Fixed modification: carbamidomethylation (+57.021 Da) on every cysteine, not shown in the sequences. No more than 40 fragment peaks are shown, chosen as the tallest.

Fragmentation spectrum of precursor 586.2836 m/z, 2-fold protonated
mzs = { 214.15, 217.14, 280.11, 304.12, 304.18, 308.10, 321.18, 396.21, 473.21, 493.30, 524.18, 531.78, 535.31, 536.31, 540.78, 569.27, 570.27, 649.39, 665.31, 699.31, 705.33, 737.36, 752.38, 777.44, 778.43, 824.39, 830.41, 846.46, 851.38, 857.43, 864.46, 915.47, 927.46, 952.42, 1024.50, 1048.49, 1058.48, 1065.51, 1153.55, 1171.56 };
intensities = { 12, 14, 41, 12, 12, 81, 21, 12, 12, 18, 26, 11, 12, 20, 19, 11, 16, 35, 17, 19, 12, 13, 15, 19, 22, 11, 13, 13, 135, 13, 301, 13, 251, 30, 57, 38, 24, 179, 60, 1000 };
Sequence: FCSEIK(+86.04)SSK, probability 90%
Mods: hydroxyisobutyrylation on K6
Formula: C50H82N12O18S
Calculated monoisotopic mass: 1170.5591 Da
Share of listed intensity explained: 60%
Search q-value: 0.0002
Protein match: Selenide, water dikinase 2 (Sephs2, P97364)
Organism: Mus musculus
Precursor neutral mass: 1170.553 Da
Annotated peaks: y3 321.18; y4 535.31; y6 777.44; y7 864.46; y8 1024.50; b2 308.10; b4 524.18; y7-H2O 846.46; a2 280.11; precursor 1171.56

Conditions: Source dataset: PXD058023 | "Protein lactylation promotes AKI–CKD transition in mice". The sample under study is from Mus musculus. Sample conditions: material: kidney. Protease: trypsin. Spectrometer: timsTOF Pro. Fragment m/z values are singly charged equivalents where a charge could be assigned, and as recorded otherwise.